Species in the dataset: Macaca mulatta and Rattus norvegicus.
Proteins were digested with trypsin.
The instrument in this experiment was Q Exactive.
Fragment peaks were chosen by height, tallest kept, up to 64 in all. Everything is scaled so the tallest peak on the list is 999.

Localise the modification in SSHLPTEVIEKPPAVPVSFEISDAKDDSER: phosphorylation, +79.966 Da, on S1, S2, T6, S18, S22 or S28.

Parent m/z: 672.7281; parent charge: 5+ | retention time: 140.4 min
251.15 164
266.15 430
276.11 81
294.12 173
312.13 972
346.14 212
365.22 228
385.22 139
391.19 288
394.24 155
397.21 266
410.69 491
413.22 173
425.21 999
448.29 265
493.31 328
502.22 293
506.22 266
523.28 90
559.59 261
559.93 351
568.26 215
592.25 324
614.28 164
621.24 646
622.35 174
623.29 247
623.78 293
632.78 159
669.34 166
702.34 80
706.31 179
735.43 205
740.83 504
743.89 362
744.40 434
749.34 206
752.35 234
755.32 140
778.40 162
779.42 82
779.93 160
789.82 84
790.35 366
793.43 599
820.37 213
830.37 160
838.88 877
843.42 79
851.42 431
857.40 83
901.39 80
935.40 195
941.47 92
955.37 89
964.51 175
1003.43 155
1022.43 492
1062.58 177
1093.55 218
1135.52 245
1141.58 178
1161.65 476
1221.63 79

The modification is placed on S18, which gives SSHLPTEVIEKPPAVPVS(ph)FEISDAKDDSER. Modification at S18 explains y10++ at 568.26, y9 at 1022.43 and y10 at 1135.52; modification at S22 does not. The assignment to S18 agrees with y7++ at 410.69, y5 at 621.24 and y9 at 1022.43, while the assignment to S28 does not. The ions b14++ at 743.89, b15++ at 793.43 and b8 at 851.42 fit S18 and not T6.

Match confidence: near certain, 99%
Assigned peaks:
251.15 int HL
266.15 int PPA
294.12 b3-H2O
312.13 b3
365.22 int PPAV
391.19 y3
394.24 int KPPA
397.21 a4
410.69 y7++
425.21 b4
506.22 y4
568.26 y10++
592.25 y15+++
621.24 y5
623.78 y11-H2O++
632.78 y11++
669.34 int PTEVIE
706.31 y12++
740.83 y13-H3PO4++
743.89 b14++
744.40 b14++ iso1
749.34 y6
752.35 b7
789.82 y13++
790.35 y14-H3PO4++
793.43 b15++
820.37 y7
838.88 y15-H3PO4++
851.42 b8
935.40 y8
964.51 b9
1022.43 y9
1093.55 b10
1135.52 y10
1221.63 b11